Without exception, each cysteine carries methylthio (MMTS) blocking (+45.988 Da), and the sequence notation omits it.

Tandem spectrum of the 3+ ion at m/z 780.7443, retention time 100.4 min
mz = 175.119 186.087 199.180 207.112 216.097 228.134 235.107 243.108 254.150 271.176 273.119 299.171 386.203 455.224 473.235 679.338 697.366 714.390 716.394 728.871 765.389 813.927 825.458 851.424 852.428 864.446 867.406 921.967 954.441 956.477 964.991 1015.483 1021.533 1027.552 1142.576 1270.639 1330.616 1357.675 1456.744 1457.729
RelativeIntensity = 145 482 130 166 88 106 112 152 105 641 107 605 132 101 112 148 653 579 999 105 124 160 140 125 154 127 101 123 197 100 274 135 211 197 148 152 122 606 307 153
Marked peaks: y5 = 697.366, a4 = 271.176, y11 = 1357.675, b4 = 299.171, b3 = 186.087, y12 = 1456.744, y17 2+ = 964.991, y18 2+ = 1021.533, y8 = 1027.552, y14 2+ = 813.927, y10 = 1270.639, y9 = 1142.576, y11 2+ = 679.338, y1 = 175.119, y6 = 825.458, int NTGL = 386.203, y15 2+ = 864.446, int NTG = 273.119, y12 2+ = 728.871, y17-NH3 2+ = 956.477, int NT = 216.097
What it could be:
- GGAIISNTGLVSQDTTKPYYVR (almost certain)
PTMs: none
Calculated monoisotopic mass: 2339.2121 Da
Error: -0.4 ppm
Bond coverage: 13 of 21
Protein: Alcohol O-acetyltransferase 2 (ATF2, P53296)
Precursor neutral mass: 2339.211 Da

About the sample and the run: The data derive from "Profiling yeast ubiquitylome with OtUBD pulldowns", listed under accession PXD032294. Sample organism: Saccharomyces cerevisiae. Sample conditions: material: whole cell lysate, affinity pulldown eluate; medium: YPD; time: mid-exponential phase. The peptides result from digestion with trypsin. Instrument | Q Exactive.